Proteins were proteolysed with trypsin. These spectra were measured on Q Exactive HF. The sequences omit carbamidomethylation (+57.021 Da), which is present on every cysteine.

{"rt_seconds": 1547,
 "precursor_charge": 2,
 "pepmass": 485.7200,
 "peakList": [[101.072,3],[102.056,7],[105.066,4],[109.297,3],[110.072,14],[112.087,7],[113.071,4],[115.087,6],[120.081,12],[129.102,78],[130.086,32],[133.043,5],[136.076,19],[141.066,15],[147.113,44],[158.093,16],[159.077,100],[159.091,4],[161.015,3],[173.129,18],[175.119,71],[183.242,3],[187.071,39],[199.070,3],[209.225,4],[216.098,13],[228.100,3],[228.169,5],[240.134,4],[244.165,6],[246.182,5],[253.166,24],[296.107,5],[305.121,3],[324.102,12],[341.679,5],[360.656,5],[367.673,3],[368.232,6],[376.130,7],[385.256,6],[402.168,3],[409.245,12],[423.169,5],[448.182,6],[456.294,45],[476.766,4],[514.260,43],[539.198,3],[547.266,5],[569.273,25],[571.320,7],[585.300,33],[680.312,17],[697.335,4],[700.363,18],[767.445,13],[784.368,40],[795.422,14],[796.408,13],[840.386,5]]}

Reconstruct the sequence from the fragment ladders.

Given a precursor m/z of 485.7200 and a charge of 2+, the neutral mass equals 969.425 Da.

The y series goes from the C-terminus, and its starting value is water plus a proton (19.018):
y1 147.113: +128.095 = K
y2 246.182: +99.069 = V
y3 409.245: +163.063 = Y
y4 569.273: +160.028 = C(+57.02)
y5 697.335: +128.062 = Q
y6 784.368: +87.033 = S
Delta mass, final y ion to intact peptide (MH+): 186.06 = maybe W, or A + D, or E + G; order not shown

We read the b series from the N-terminus, starting from a proton (1.007):
b? 187.071: +186.064 = maybe W, or A + D, or E + G; order not shown
b? 402.168: +215.097 = maybe N + T, or Q + S; order not shown

These singly charged ions give only part of the sequence: [gap 186.064]SQCYVK.

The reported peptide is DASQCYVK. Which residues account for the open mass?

DA weighs 186.064, for the gap of 186.064.
The peptide's calculated mass is 969.423 Da.

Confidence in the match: 99%
Peaks accounted for: Imm-Q = 101.07, y(1)-H2O+ = 129.10, y(1)-NH3+ = 130.09, Imm-C(cam) = 133.04, Imm-Y = 136.08, y(1)+ = 147.11, a(2)+ = 159.08, b(2)+ = 187.07, y(2)-H2O+ = 228.17, y(2)+ = 246.18, SQC internal = 376.13, b(4)+ = 402.17, y(3)+ = 409.25, CYV internal = 423.17, y(4)+ = 569.27, y(5)-NH3+ = 680.31, y(5)+ = 697.34, y(6)+ = 784.37